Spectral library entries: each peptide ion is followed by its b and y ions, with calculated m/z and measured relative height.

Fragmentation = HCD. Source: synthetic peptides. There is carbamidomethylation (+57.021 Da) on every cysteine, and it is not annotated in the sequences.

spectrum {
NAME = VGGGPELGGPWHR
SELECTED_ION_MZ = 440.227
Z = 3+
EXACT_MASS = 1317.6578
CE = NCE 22
No.	Peak m/z	rel_int	ion
1	157.0972	8	b2
2	175.1190	2	y1
3	298.1586	2	y4²⁺
4	312.1779	1	y2
5	326.6693	1	y5²⁺
6	355.1801	2	y6²⁺
7	411.7221	2	y7²⁺
8	497.2354	2	b6
9	524.7698	8	y9²⁺
10	553.2805	5	y10²⁺
11	581.7913	31	y11²⁺
12	595.3099	2	y4
13	610.3020	100	y12²⁺
14	652.3314	3	y5
15	709.3528	9	y6
16	822.4370	2	y7
}

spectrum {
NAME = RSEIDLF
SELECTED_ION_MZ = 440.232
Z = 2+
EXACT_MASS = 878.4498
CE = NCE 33
No.	Peak m/z	rel_int	ion
1	166.0863	46	y1
2	244.1404	1	b2
3	279.1703	4	y2
4	301.1506	2	b5²⁺
5	373.1830	4	b3
6	486.2671	6	b4
7	601.2940	100	b5
8	714.3781	31	b6
}

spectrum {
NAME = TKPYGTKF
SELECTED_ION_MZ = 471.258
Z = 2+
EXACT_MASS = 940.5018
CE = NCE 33
No.	Peak m/z	rel_int	ion
1	166.0863	12	y1
2	230.1499	30	b2
3	294.1812	14	y2
4	356.6869	20	y6²⁺
5	395.2289	5	y3
6	420.7343	3	y7²⁺
7	452.2504	20	y4
8	547.2875	25	b5
9	615.3137	17	y5
10	712.3665	100	y6
}